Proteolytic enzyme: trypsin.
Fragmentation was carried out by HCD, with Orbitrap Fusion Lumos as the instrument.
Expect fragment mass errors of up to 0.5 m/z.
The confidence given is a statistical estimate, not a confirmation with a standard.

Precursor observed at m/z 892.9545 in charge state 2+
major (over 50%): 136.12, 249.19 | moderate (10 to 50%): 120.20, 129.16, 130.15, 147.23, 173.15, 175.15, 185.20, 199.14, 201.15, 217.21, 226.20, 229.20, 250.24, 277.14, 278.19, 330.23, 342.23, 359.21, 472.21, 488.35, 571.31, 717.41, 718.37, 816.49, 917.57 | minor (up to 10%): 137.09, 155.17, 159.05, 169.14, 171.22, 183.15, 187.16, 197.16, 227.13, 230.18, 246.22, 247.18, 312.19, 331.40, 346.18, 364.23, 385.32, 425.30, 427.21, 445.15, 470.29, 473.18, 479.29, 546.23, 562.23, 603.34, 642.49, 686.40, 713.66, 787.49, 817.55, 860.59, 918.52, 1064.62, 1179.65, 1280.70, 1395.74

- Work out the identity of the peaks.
  imm F 120.20
y1-H2O 129.16
y1 147.23
y2-NH3 229.20
y2 246.22
a2 249.19
b2 277.14
y3-NH3 342.23
y3 359.21
y4-H2O 470.29
y4 488.35
y5 603.34
y6 717.41
y6 13C 718.37
y7 816.49
y7 13C 817.55
y8 917.57
y8 13C 918.52
y9 1064.62
y10 1179.65
y12 1395.74

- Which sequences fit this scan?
    YLLDTDFTVNDELVK [0.99]

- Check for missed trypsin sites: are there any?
  Zero.

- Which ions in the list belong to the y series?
  y1, y2, y3, y4, y5, y6, y7, y8, y9, y10 and y12.

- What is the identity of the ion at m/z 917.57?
  What appears at m/z 917.57 is y8, namely the last 8 residues (TVNDELVK), charge 1+.